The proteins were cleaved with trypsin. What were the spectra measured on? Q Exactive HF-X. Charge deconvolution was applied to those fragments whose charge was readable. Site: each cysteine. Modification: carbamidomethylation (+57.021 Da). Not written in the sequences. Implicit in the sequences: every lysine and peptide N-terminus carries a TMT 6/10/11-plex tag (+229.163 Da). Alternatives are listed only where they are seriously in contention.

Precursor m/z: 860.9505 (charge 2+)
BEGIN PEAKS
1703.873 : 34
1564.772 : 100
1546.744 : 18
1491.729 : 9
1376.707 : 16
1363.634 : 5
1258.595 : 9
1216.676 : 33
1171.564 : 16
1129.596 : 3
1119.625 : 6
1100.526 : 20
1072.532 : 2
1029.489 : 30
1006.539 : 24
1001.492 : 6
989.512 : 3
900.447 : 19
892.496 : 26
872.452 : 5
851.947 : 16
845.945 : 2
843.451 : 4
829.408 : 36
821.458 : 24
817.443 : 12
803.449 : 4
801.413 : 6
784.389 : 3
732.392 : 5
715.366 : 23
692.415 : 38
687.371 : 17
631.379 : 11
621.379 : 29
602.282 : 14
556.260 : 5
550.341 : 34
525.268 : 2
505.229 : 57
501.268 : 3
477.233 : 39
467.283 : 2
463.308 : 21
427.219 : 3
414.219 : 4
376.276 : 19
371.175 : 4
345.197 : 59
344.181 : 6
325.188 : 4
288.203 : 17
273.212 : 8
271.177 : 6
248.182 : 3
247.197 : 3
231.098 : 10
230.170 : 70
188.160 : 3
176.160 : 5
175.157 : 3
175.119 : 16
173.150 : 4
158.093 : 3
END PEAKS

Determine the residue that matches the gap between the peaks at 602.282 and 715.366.
The residue mass of leucine or isoleucine (L/I) is 113.084, which matches the gap of 113.084.

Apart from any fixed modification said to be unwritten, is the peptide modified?
No.

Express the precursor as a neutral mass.
The neutral mass is 1719.886 Da, from (m/z − 1.00728) × 2.

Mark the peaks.
376.28 = y1 +K | 463.31 = y2 +S | 550.34 = y3 +S | 621.38 = y4 +A | 692.42 = y5 +A | 821.46 = y6 +E | 892.50 = y7 +A | 1006.54 = y8 +N | 1119.63 = y9 +L | 1216.68 = y10 +P | 1376.71 = y11 +C | 345.20 = b1 +D | 505.23 = b2 +C | 602.28 = b3 +P | 715.37 = b4 +L | 829.41 = b5 +N | 900.45 = b6 +A | 1029.49 = b7 +E | 1100.53 = b8 +A | 1171.56 = b9 +A | 1258.60 = b10 +S | 803.45 = y6-H2O | 989.51 = y8-NH3 | 477.23 = a2 | 687.37 = a4 | 801.41 = a5 | 872.45 = a6 | 1001.49 = a7 | 1072.53 = a8 | 851.95 = precursor-H2O++ | 325.19 = PLN internal | 371.18 = CPL internal | 525.27 = PLNAE internal | 230.17 = whole tag

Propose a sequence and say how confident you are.
#1 DCPLNAEAASSK | 0.99

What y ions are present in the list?
y1, y2, y3, y4, y5, y6, y7, y8, y9, y10 and y11.

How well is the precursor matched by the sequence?
With a calculated m/z of 860.9506, the error comes to -0.2 ppm.